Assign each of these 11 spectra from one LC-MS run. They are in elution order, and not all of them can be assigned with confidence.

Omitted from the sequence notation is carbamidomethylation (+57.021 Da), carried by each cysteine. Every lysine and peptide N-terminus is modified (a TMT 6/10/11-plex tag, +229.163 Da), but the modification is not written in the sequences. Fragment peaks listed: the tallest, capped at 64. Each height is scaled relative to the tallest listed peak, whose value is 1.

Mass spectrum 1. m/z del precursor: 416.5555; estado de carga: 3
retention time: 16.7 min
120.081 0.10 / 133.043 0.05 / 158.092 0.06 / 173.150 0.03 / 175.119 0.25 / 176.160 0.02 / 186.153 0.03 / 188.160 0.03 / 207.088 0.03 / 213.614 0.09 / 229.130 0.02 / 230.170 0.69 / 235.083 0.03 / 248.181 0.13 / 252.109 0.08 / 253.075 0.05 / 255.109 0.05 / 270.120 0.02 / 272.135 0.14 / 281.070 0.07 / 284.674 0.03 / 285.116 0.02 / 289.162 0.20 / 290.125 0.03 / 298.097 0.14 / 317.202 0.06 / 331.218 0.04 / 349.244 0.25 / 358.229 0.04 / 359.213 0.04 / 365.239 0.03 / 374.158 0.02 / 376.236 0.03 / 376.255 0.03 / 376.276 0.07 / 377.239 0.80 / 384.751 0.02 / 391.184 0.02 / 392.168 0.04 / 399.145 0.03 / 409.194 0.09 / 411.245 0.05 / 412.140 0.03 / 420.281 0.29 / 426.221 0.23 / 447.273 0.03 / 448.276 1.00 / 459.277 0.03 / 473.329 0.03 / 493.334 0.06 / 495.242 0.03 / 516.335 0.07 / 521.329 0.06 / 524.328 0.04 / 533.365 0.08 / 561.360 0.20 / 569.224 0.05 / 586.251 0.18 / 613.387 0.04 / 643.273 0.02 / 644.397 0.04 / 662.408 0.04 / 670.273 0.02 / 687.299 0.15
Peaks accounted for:
y1+ +R 175.12
y2+ +N 289.16
y3+ +H 426.22
y3++ 213.61
y4+ +C 586.25
y5+ +T 687.30
b1+ +F 377.24
b2+ +A 448.28
b3+ +I 561.36
b4+ +T 662.41
y1-NH3+ 158.09
y2-NH3+ 272.14
y3-NH3+ 409.19
y4-NH3+ 569.22
y4-NH3++ 285.12
y5-NH3+ 670.27
b4-H2O+ 644.40
a1+ 349.24
a2+ 420.28
a3+ 533.37
int(HN) 252.11
int(CH) 298.10
int(TCH) 399.15
int(CHN) 412.14
immonium F 120.08
immonium C(cam) 133.04
cleaved tag 230.17
Interpretation: FAITCHNR
Probability: 99%
Matched intensity: 78%
Residues whose order the peaks leave open: none

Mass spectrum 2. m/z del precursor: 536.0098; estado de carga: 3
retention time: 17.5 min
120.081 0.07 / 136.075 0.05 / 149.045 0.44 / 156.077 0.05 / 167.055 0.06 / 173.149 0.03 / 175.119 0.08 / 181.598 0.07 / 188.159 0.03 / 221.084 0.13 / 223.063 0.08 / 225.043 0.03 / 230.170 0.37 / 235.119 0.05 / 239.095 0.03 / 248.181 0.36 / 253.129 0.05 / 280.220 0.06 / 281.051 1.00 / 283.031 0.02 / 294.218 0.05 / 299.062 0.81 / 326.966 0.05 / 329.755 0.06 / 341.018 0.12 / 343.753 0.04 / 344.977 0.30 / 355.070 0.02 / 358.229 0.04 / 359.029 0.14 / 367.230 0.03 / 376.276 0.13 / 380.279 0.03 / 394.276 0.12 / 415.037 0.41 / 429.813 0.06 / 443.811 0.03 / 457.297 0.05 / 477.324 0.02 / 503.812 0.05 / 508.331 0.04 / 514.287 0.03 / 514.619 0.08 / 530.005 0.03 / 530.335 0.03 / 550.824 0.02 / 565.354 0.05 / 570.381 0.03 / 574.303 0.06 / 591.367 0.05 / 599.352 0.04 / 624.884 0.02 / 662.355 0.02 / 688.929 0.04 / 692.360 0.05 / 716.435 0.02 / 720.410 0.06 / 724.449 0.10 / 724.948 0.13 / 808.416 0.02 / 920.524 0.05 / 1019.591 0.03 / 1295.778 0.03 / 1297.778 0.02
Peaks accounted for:
y1+ +K 376.28
y2+ +T 477.32
y3+ +N 591.37
y4+ +E 720.41
y6+ +TV 920.52
y7+ +V 1019.59
b1++ +K 294.22
b2++ +V 343.75
b3++ +T 394.28
b4++ +V 443.81
b5++ +E 508.33
b6++ +N 565.35
precursor-H2O+++ 530.01
precursor-NH3+++ 530.34
cleaved tag 230.17
Interpretation: KVTVENTK
Probability: 90%
Matched intensity: 16%
Residues whose order the peaks leave open: none

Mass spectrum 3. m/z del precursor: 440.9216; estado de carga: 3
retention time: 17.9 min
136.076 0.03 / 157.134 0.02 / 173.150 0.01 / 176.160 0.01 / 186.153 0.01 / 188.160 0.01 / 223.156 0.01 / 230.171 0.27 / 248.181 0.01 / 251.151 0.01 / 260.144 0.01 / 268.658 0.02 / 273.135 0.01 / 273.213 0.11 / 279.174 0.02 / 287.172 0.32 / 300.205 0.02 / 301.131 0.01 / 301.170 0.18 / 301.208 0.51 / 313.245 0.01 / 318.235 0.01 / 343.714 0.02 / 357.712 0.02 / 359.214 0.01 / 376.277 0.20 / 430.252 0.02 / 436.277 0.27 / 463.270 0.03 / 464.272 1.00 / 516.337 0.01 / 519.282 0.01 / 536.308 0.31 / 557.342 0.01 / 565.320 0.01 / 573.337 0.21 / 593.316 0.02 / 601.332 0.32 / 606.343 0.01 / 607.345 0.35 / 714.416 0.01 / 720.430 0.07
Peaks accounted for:
y1+ +K 376.28
y2+ +C 536.31
y2++ 268.66
y3+ +A 607.35
y4+ +L 720.43
b1+ +A 301.21
b2+ +Y 464.27
b3+ +H 601.33
b3++ 301.17
b4+ +L 714.42
b4++ 357.71
y2-NH3+ 519.28
y2-NH3++ 260.14
a1+ 273.21
a2+ 436.28
a3+ 573.34
int(HL-CO) 223.16
int(HL) 251.15
int(YH-CO) 273.14
int(YH) 301.13
immonium Y 136.08
cleaved tag 230.17
Interpretation: AYHLACK
Probability: 99%
Matched intensity: 87%
Residues whose order the peaks leave open: none

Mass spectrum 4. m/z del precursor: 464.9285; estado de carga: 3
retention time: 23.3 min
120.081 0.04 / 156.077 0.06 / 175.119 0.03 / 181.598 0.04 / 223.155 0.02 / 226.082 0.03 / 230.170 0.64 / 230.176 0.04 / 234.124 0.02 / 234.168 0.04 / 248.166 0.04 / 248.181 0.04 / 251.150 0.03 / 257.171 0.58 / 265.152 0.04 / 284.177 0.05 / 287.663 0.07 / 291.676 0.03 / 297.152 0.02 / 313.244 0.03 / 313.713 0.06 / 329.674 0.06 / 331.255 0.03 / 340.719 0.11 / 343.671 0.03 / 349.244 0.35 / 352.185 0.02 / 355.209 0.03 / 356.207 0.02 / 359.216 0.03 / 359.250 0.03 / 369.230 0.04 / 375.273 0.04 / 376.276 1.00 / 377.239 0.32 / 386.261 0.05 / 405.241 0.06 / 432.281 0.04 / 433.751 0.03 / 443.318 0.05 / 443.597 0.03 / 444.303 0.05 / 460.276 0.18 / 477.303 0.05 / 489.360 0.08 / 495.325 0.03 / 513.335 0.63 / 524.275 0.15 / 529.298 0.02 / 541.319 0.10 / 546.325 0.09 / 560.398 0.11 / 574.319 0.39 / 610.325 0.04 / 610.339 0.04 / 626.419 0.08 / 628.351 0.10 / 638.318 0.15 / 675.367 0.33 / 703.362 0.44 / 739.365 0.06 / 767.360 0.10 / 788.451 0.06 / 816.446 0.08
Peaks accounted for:
y1+ +K 376.28
y2+ +H 513.34
y2++ 257.17
y3+ +L 626.42
y3++ 313.71
b1+ +F 377.24
b2+ +M[Oxidation] 524.28
b3+ +N 638.32
b4+ +E 767.36
y1-NH3+ 359.25
y2-H2O+ 495.33
y4-H2O++ 369.23
b2-CH4SO+ 460.28
b3-CH4SO+ 574.32
b4-CH4SO+ 703.36
b5-CH4SO+ 816.45
a1+ 349.24
a3+ 610.33
a4+ 739.37
precursor-CH4SO+++ 443.60
int(LH-CO) 223.16
int(LH) 251.15
immonium F 120.08
cleaved tag 230.17
Interpretation: FM[Oxidation]NELHK
Probability: 99%
Matched intensity: 71%
Residues whose order the peaks leave open: none

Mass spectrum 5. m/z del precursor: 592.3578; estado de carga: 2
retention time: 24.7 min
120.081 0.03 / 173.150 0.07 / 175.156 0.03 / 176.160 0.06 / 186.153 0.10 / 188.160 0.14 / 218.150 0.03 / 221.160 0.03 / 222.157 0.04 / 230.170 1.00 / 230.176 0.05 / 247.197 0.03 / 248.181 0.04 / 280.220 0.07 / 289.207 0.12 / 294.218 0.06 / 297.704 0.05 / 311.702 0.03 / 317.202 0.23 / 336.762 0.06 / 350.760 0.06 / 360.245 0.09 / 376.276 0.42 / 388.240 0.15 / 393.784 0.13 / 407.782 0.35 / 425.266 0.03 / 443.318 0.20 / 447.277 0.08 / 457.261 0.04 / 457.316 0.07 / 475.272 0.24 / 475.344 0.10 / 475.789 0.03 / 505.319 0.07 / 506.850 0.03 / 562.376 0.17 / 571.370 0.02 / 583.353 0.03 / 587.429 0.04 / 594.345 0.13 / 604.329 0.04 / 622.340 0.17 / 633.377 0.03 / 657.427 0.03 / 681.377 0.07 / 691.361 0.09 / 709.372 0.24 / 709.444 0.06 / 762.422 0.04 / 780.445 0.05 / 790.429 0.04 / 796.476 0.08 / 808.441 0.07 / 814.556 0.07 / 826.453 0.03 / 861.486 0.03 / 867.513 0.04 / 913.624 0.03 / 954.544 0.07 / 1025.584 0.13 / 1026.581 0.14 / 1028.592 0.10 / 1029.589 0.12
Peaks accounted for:
y1+ +K 376.28
y2+ +V 475.34
y3+ +S 562.38
y4+ +F 709.44
y5+ +S 796.48
y6+ +A 867.51
b1+ +S 317.20
b2+ +A 388.24
b3+ +S 475.27
b4+ +F 622.34
b5+ +S 709.37
b6+ +V 808.44
b3-H2O+ 457.26
b4-H2O+ 604.33
b5-H2O+ 691.36
b6-H2O+ 790.43
a1+ 289.21
a2+ 360.25
a3+ 447.28
a4+ 594.35
a5+ 681.38
a6+ 780.45
precursor-H2O++ 583.35
immonium F 120.08
cleaved tag 230.17
Interpretation: SASFSVK
Probability: 99%
Matched intensity: 58%
Residues whose order the peaks leave open: none
Probable co-eluting peptide: KLNVVEQEK, charge 3, m/z 592.04; its peaks: y2+ 505.32, y3+ 633.38, y4+ 762.42, b3+ 814.56, y5+ 861.49, b4+ 913.62

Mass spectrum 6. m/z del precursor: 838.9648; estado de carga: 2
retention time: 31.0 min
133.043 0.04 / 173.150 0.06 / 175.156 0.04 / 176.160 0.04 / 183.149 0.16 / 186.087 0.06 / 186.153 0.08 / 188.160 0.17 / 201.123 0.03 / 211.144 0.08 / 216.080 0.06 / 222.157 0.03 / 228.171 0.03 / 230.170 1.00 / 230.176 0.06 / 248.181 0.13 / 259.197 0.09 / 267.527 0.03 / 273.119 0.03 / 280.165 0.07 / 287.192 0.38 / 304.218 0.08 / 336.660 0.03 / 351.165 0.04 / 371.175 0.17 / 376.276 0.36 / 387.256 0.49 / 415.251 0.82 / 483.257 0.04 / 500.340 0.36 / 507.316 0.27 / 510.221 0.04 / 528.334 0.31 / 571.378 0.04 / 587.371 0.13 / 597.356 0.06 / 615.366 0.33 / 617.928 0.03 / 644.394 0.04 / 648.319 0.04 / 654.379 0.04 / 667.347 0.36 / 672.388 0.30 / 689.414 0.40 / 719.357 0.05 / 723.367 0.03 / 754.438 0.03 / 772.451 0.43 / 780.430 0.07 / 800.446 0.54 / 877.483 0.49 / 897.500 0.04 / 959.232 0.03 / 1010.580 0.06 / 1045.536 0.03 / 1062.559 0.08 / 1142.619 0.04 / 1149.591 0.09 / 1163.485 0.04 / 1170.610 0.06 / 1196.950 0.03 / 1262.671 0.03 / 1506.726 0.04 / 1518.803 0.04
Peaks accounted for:
y1+ +K 376.28
y2+ +M 507.32
y3+ +C 667.35
y4+ +L 780.43
y5+ +P 877.48
y7+ +GQ 1062.56
y8+ +S 1149.59
y9+ +L 1262.67
b1+ +G 287.19
b2+ +Q 415.25
b3+ +L 528.33
b4+ +S 615.37
b5+ +G 672.39
b6+ +Q 800.45
b7+ +P 897.50
b8+ +L 1010.58
b9+ +C 1170.61
y7-NH3+ 1045.54
b4-H2O+ 597.36
b5-H2O+ 654.38
a1+ 259.20
a2+ 387.26
a3+ 500.34
a4+ 587.37
a5+ 644.39
a6+ 772.45
a9+ 1142.62
int(PL-CO) 183.15
int(GQ) 186.09
int(LS) 201.12
int(PL) 211.14
int(SGQ) 273.12
int(PLC) 371.18
immonium C(cam) 133.04
cleaved tag 230.17
Interpretation: GQLSGQPLCMK
Probability: 99%
Matched intensity: 81%
Residues whose order the peaks leave open: none

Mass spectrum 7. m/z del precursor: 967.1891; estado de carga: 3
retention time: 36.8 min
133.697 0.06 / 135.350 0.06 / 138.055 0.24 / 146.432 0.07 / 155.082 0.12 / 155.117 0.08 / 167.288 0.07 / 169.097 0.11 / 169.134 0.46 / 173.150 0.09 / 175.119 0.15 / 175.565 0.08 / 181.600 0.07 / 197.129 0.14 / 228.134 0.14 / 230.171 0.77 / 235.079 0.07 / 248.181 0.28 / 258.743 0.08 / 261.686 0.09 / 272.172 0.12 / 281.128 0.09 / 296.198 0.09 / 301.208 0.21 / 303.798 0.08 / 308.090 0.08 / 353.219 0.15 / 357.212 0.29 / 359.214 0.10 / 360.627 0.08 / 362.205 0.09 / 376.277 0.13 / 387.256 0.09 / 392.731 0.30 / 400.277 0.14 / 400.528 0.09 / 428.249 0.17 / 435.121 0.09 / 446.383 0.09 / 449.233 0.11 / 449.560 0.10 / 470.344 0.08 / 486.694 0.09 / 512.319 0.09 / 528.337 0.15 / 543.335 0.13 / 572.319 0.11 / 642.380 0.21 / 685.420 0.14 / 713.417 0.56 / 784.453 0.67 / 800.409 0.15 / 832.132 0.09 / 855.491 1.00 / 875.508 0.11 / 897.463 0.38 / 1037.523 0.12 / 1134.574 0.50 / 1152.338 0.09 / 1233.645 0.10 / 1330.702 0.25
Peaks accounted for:
y1+ +R 175.12
y2+ +P 272.17
y5+ +TQA 572.32
y7+ +PM 800.41
y8+ +P 897.46
y8++ 449.23
b1+ +A 301.21
b2+ +V 400.28
b3+ +Q 528.34
b5+ +GG 642.38
b6+ +A 713.42
b7+ +A 784.45
b8+ +A 855.49
y10-CH4SO+ 1037.52
y11-CH4SO+ 1134.57
y12-CH4SO+ 1233.65
y13-CH4SO+ 1330.70
a6+ 685.42
int(VGA) 228.13
int(PVV) 296.20
int(PVVG) 353.22
cleaved tag 230.17
Interpretation: AVQGGAAAPVVGAVQPVPGM[Oxidation]PPMTQAPR
Probability: 90%
Matched intensity: 57%
Residues whose order the peaks leave open: P9-M20, P22-M23, T24-A26

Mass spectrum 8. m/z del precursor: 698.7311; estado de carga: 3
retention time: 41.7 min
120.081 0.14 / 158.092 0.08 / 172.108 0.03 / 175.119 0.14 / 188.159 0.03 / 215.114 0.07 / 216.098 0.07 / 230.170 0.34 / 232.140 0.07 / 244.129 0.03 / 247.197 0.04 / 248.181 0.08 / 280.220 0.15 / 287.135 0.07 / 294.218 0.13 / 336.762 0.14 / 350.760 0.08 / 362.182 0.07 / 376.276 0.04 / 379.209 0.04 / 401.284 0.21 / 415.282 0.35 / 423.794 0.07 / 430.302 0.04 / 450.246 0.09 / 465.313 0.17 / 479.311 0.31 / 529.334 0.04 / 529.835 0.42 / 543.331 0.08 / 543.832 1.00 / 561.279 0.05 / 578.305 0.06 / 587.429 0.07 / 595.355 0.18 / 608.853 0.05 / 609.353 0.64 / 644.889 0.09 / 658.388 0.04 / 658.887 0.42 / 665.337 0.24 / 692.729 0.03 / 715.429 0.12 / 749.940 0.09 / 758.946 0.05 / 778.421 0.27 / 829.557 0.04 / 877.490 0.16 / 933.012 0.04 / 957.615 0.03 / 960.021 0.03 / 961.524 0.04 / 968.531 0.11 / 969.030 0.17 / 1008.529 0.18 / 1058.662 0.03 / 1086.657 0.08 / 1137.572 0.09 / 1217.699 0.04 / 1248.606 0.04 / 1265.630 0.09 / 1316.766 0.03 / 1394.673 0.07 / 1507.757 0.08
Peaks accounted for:
y1+ +R 175.12
y2+ +G 232.14
y3+ +F 379.21
y4+ +A 450.25
y5+ +Q 578.31
y6+ +S 665.34
y7+ +L 778.42
y8+ +V 877.49
y9+ +M 1008.53
y10+ +E 1137.57
y11+ +Q 1265.63
y12+ +E 1394.67
y13+ +L 1507.76
b1+ +K 587.43
b1++ 294.22
b2++ +L 350.76
b3+ +E 829.56
b3++ 415.28
b4+ +Q 957.62
b4++ 479.31
b5+ +E 1086.66
b5++ 543.83
b6+ +M 1217.70
b6++ 609.35
b7+ +V 1316.77
b7++ 658.89
b8++ +L 715.43
b9++ +S 758.95
y1-NH3+ 158.09
y2-NH3+ 215.11
y3-NH3+ 362.18
y5-NH3+ 561.28
y11-NH3+ 1248.61
b9-H2O++ 749.94
a5+ 1058.66
precursor-H2O+++ 692.73
int(SQ) 216.10
int(SQA) 287.14
immonium F 120.08
cleaved tag 230.17
Interpretation: KLEQEMVLSQAFGR
Probability: 99%
Matched intensity: 72%
Residues whose order the peaks leave open: none

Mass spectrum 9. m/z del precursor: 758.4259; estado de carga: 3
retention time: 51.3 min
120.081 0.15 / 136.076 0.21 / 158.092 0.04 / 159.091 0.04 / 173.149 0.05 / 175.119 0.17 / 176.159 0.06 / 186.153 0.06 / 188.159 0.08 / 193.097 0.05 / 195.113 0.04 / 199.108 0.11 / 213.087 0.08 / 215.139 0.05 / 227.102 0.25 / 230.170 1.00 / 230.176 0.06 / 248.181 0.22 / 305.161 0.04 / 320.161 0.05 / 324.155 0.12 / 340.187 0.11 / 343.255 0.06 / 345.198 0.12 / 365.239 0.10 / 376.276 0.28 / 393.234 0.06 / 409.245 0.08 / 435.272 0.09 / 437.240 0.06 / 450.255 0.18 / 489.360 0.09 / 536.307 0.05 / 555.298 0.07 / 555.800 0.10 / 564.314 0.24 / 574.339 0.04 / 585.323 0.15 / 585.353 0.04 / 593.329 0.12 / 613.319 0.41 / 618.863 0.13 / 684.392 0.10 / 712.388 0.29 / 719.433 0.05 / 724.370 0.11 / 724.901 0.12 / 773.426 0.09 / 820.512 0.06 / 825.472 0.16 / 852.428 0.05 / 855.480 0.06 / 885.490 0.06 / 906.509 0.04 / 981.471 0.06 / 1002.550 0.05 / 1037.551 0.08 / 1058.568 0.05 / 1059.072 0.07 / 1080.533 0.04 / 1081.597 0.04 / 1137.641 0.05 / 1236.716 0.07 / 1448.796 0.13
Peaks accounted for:
y1+ +R 175.12
y3+ +LF 435.27
y4+ +E 564.31
y7+ +TKD 1137.64
y8+ +V 1236.72
y8++ 618.86
y10+ +PD 1448.80
y10++ 724.90
b1+ +Y 393.23
b2+ +G 450.26
b3+ +Y 613.32
b4+ +V 712.39
b5+ +L 825.47
b7+ +PD 1037.55
b11++ 855.48
y1-NH3+ 158.09
y2-NH3+ 305.16
a1+ 365.24
a3+ 585.32
a4+ 684.39
int(GYV) 320.16
int(TKD) 574.34
int(PDVTKD) 885.49
immonium F 120.08
immonium Y 136.08
cleaved tag 230.17
Interpretation: YGYVLPDVTKDELFR
Probability: 99%
Matched intensity: 57%
Residues whose order the peaks leave open: P6-D7, T9-D11, L13-F14

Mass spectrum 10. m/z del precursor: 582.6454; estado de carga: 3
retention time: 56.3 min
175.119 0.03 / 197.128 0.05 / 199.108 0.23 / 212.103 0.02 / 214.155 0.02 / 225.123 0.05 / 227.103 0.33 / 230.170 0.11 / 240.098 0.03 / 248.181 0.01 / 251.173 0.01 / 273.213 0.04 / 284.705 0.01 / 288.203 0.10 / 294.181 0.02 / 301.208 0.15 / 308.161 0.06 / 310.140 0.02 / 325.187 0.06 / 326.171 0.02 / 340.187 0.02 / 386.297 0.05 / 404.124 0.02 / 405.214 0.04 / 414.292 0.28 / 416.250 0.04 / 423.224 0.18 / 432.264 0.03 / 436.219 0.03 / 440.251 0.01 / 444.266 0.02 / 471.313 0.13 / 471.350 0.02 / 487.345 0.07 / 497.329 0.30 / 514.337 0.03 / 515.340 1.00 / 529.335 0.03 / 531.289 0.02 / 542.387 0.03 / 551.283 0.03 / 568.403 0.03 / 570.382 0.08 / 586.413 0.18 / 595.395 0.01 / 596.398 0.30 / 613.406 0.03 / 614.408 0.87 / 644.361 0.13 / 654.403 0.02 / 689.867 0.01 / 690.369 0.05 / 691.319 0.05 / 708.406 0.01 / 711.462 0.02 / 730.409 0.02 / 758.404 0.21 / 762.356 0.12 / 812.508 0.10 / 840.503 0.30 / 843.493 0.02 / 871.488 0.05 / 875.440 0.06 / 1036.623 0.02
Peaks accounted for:
y1+ +R 175.12
y2+ +L 288.20
y4+ +QD 531.29
y5+ +C 691.32
y6+ +A 762.36
y7+ +L 875.44
b1+ +W 416.25
b2+ +L 529.34
b3+ +D 644.36
b4+ +N 758.40
b5+ +I 871.49
a4+ 730.41
a5+ 843.49
cleaved tag 230.17
Interpretation: WLDNILACQDLR
Probability: 90%
Matched intensity: 15%
Residues whose order the peaks leave open: Q9-D10

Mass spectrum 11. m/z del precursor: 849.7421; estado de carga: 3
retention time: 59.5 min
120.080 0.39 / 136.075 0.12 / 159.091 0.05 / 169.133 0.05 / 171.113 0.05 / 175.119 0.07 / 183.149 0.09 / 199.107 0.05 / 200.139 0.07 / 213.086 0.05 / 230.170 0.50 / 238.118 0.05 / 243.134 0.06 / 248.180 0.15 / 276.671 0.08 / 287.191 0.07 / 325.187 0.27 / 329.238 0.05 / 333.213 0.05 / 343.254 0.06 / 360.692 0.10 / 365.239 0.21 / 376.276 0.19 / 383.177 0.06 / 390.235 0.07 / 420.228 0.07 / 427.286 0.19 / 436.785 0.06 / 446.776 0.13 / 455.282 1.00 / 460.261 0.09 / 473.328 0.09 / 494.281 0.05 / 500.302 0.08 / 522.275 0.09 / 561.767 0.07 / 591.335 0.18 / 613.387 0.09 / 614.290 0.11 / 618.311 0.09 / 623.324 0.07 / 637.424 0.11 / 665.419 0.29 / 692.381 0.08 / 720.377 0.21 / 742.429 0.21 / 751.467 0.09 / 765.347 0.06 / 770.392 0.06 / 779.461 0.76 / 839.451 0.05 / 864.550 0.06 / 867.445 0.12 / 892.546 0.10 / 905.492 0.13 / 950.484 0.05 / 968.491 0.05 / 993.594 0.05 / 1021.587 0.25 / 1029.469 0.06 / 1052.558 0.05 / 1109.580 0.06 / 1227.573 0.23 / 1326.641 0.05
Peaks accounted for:
y1+ +R 175.12
y18++ 1029.47
b3+ +MEQ 618.31
b4+ +M[Oxidation] 765.35
a1+ 333.21
immonium F 120.08
cleaved tag 230.17
Interpretation: MEQM[Oxidation]LGAFQSDLSSISCEIR
Probability: 55%

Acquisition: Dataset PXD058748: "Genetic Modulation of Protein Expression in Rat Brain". Material from Rattus norvegicus was analysed. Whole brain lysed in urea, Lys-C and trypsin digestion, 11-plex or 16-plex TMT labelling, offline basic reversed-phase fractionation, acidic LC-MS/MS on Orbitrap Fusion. Sample details: material: whole brain. Cleaved with trypsin. How were the spectra acquired? On Orbitrap Fusion, using HCD.